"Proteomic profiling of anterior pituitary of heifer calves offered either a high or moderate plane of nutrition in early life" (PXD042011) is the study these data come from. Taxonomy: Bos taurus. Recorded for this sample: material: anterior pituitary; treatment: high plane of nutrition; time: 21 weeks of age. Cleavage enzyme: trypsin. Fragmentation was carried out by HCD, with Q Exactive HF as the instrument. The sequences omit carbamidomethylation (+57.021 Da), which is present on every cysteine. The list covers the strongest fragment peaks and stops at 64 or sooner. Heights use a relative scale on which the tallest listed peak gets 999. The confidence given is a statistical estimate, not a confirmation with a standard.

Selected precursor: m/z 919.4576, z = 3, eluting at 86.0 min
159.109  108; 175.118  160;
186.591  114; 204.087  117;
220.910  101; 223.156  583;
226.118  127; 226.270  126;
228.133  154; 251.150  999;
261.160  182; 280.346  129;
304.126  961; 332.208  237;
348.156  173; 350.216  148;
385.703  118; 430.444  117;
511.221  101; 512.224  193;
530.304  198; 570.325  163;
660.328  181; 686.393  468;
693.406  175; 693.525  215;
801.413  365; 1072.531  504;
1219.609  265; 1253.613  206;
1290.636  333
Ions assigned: b2 (251.150); a2 (223.156); y11 (1072.531); y7 (686.393); y8 (801.413); y13 (1290.636); y12 (1219.609); b3-H2O (332.208); y24++ (1253.613); y5 (530.304); internal LF (261.160); b12++ (660.328); y1 (175.118); internal NL (228.133); b3 (350.216)
Putative peptide: HLVGGERDPMNLFAFGDVDGVGINAR 90%
PTMs: none
Calculated mass: 2755.3500 Da
Precursor error: +0.3 ppm
Share of listed intensity explained: 62%
Protein: NHL repeat-containing protein 2 (NHLRC2, A4IF69)
Taxon: Bos taurus
Stretches of unproven order: H1-L2, G4-L12, G16-V18, G20-V21, G22-A25